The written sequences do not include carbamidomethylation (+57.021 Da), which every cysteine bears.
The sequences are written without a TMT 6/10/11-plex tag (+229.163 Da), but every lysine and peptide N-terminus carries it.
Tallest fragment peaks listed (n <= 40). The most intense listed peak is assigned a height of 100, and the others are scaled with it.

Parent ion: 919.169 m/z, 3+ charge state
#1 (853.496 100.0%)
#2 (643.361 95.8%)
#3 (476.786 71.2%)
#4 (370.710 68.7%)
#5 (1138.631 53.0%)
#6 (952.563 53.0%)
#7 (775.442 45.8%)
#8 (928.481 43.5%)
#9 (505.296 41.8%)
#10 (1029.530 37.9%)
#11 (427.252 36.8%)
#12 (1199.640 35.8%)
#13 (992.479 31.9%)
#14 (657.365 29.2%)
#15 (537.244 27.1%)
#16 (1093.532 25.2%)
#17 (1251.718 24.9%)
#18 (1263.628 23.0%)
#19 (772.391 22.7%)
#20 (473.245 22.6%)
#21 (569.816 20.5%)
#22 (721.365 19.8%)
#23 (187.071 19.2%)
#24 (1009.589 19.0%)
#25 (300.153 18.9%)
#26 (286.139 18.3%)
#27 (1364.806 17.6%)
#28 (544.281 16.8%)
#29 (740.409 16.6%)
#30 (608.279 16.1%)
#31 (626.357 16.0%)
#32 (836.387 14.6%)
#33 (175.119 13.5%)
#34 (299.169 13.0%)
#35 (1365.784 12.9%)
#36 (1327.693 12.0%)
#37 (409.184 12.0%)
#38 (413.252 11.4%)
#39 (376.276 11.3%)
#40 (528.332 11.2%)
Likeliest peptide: VAQDPLVGELLQGLTGVDLAGASM(ox)R [99%]
Modifications: oxidation on M24; Elemental formula: C116[13C]4H204N31[15N]O39S; Calculated mass: 2754.4789 Da; Explained intensity: 72%; Backbone bonds with an ion: 18 of 24; Order not fixed by the main ion series: V1-Q3, G13-L14, G16-V17, G21-A22, S23-M24
Identified fragments: 175.119 = y1 | 409.184 = y3 | 537.244 = y5 | 608.279 = y6 | 721.365 = y7 | 836.387 = y8 | 992.479 = y10 | 1093.532 = y11 | 1263.628 = y13 | 528.332 = b3 | 643.361 = b4 | 740.409 = b5 | 853.496 = b6 | 952.563 = b7 | 1009.589 = b8 | 1138.631 = b9 | 1251.718 = b10 | 1364.806 = b11 | 473.245 = y5-CH4SO | 544.281 = y6-CH4SO | 657.365 = y7-CH4SO | 772.391 = y8-CH4SO | 928.481 = y10-CH4SO | 1029.530 = y11-CH4SO | 1199.640 = y13-CH4SO | 1327.693 = y14-CH4SO | 187.071 = internal GE | 286.139 = internal VGE | 299.169 = internal LQG | 300.153 = internal GEL

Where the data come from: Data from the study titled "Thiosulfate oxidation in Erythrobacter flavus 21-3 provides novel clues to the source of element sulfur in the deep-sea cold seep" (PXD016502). The analysed material came from Qipengyuania flava. Proteolysis: trypsin. Instrument = Q Exactive Plus; fragmentation = HCD.